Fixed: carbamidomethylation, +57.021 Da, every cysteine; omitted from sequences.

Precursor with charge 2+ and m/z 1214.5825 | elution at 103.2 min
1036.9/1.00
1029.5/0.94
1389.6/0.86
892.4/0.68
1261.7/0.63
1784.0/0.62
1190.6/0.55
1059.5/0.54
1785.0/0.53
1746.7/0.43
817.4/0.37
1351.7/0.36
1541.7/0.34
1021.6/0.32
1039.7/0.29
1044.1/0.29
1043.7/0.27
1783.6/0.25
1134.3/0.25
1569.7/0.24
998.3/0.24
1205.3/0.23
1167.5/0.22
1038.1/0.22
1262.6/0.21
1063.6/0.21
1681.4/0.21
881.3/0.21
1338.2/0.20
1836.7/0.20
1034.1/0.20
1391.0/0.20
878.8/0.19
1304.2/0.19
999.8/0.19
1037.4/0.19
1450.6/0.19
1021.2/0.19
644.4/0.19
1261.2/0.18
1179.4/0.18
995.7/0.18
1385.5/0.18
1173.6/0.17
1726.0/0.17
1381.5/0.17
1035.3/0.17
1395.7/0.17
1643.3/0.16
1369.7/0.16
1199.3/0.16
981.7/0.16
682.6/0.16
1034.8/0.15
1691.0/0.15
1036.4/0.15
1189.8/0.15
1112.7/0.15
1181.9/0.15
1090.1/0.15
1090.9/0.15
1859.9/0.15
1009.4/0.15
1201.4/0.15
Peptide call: VLGTPTLDEIQAMNQNYTEYK (confidence 0.90)
Calculated monoisotopic mass: 2427.1628 Da | Share of listed intensity explained: 36% | Bonds covered: 9 of 20 | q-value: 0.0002 | Source protein: Protein kinase domain-containing protein (AB1Y20_004484, A0AB34IY78) | Position in protein: 249-269 | Stretches of unproven order: V1-T4, P5-T6, D8-I10, N14-Q15, Y17-K21
Fragment matches:
682.6 → b7
817.4 → y6
1021.6 → b10-H2O
1029.5 → y17++
1039.7 → b10
1059.5 → y8
1167.5 → b11
1190.6 → y9
1261.7 → y10
1262.6 → y10 iso1
1351.7 → b13-H2O
1369.7 → b13
1389.6 → y11
1726.0 → b16
1746.7 → y14
1859.9 → y15

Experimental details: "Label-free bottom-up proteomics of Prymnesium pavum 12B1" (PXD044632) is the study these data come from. The biological material was derived from Prymnesium parvum. The sample: strain: 12B1; material: lyophilized cell pellet; extract: tryptic peptides (urea/SDS lysate). The digestion used trypsin. Tandem mass spectra were obtained on Orbitrap Fusion by means of CID fragmentation. Expect fragment mass errors of up to 0.5 m/z.